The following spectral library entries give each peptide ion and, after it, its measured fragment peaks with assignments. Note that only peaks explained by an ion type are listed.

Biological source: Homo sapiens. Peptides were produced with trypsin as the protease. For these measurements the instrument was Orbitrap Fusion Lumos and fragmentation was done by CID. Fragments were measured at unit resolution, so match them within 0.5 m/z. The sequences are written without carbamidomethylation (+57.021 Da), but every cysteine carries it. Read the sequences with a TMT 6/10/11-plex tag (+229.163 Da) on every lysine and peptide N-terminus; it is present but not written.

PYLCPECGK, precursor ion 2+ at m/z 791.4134
(376.31, 264) <y1>
(433.28, 150) <y2>
(462.25, 208) <a2>
(490.33, 509) <b2>
(491.30, 193) <b2 isotope>
(593.40, 392) <y3>
(594.36, 165) <y3 isotope>
(603.38, 564) <b3>
(722.46, 93) <y4>
(735.43, 273) <a4>
(746.45, 253) <b4-NH3>
(763.48, 672) <b4>
(819.48, 999) <y5>
(962.48, 140) <y6-NH3>
(979.46, 675) <y6>
(989.49, 141) <b6>
(1092.51, 239) <y7>
Confidence: 99%

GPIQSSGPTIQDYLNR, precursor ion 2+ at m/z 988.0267
(469.36, 73) <a3>
(497.31, 112) <b3>
(548.30, 65) <y4-NH3>
(565.33, 741) <y4>
(597.38, 42) <a4>
(625.45, 235) <b4>
(680.31, 77) <y5>
(684.47, 52) <a5>
(712.46, 114) <b5>
(771.46, 40) <a6>
(781.48, 30) <b6-H2O>
(791.37, 29) <y6-NH3>
(799.48, 152) <b6>
(808.39, 131) <y6>
(838.48, 32) <b7-H2O>
(856.51, 164) <b7>
(921.51, 58) <y7>
(979.33, 203) <p-H2O^2>
(1054.61, 95) <b9>
(1102.65, 40) <y9-NH3>
(1119.62, 156) <y9>
(1139.70, 45) <a10>
(1149.64, 61) <b10-H2O>
(1167.72, 182) <b10>
(1176.62, 220) <y10>
(1263.66, 188) <y11>
(1295.73, 128) <b11>
(1332.64, 28) <y12-H2O>
(1350.69, 381) <y12>
(1351.80, 41) <y12 isotope>
(1392.74, 46) <b12-H2O>
(1410.76, 999) <b12>
(1411.74, 92) <b12 isotope>
(1461.74, 87) <y13-NH3>
(1478.72, 142) <y13>
(1591.86, 37) <y14>
(1686.95, 60) <b14>
(1688.90, 147) <y15>
(1800.91, 126) <b15>
(1801.92, 31) <b15 isotope>
Confidence: 99%